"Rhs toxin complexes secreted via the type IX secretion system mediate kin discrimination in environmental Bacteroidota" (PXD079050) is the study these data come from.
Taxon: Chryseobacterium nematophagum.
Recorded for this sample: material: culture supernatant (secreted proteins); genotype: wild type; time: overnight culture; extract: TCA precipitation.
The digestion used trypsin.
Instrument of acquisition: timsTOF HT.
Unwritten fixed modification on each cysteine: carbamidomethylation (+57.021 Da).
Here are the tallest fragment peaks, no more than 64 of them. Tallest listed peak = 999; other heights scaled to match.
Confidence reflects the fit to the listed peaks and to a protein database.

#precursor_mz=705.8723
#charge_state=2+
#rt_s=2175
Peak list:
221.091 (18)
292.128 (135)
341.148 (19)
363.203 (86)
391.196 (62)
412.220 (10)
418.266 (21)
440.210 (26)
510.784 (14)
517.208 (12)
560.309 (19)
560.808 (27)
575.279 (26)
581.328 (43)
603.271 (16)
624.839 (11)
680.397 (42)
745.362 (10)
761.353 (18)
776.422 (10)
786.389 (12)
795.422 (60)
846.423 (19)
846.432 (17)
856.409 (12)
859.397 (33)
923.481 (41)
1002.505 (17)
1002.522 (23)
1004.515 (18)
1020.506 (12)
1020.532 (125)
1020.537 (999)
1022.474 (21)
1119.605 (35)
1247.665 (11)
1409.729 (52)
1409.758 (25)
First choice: YGAVPQDVYTGLK (high)
Formula: C65H99N15O20
Theoretical neutral mass: 1409.7191 Da
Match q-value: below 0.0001
Measured neutral mass: 1409.730 Da
Order not shown by the fragments: T10-K13
Ion assignments: 221.09 [b2], 292.13 [b3], 363.20 [a4], 391.20 [b4], 418.27 [y4], 560.31 [y10 2+], 560.81 [y10 2+ isotope], 581.33 [y5], 680.40 [y6], 795.42 [y7], 923.48 [y8], 1002.52 [y9-H2O], 1020.54 [y9], 1119.61 [y10], 1247.67 [y12]